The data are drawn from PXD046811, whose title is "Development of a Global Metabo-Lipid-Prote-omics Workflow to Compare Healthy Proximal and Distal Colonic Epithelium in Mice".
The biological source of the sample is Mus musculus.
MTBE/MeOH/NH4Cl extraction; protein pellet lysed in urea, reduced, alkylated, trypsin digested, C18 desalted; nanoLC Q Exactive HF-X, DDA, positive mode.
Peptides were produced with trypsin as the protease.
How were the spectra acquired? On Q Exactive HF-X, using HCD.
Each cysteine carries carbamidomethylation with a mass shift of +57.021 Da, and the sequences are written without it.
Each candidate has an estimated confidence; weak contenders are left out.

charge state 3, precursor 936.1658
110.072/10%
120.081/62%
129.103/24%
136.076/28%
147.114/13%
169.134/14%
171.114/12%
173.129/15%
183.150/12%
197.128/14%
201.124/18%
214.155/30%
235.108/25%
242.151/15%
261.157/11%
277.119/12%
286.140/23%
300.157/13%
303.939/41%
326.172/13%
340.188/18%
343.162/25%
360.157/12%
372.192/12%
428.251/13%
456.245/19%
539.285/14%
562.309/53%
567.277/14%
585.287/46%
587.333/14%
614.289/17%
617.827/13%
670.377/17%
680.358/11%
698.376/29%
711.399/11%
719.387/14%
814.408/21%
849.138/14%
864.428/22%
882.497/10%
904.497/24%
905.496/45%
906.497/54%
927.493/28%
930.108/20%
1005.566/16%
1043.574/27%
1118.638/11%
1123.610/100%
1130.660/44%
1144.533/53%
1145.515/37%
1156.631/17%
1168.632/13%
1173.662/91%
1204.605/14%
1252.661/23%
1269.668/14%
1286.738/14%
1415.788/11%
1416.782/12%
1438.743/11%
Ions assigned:
147.114,y1 +K
261.157,y2 +N
614.289,y5 +HSE
814.408,y7 +TV
927.493,y8 +L
1123.610,y10 +PV
562.309,y10++
1252.661,y11 +E
1438.743,y13 +SV
360.157,b3 +DFP
1043.574,b9
1269.668,b11 +PE
129.103,y1-H2O
372.192,y3-H2O
617.827,y11-H2O++
719.387,b13-H2O++
1156.631,b21-H2O++
235.108,a2
326.172,int(PEV)
340.188,int(PLE)
110.072,imm H
120.081,imm F
Candidate sequences: {"DFPLESIKLPEVSVEPVLTVHSENK": 0.90}
Modified residues: none
Formula: C127H204N30O41
Monoisotopic mass: 2805.4800 Da
Mass error: -1.6 ppm
Explained intensity: 36%
Bonds covered: 11 of 24
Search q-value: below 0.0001
Protein: Pinin (Pnn, O35691)
Protein's organism: Mus musculus
Observed mass: 2805.476 Da
Order not fixed by the main ion series: D1-P3, L4-L9, P10-E11, S13-V14, P16-V17, T19-V20, H21-E23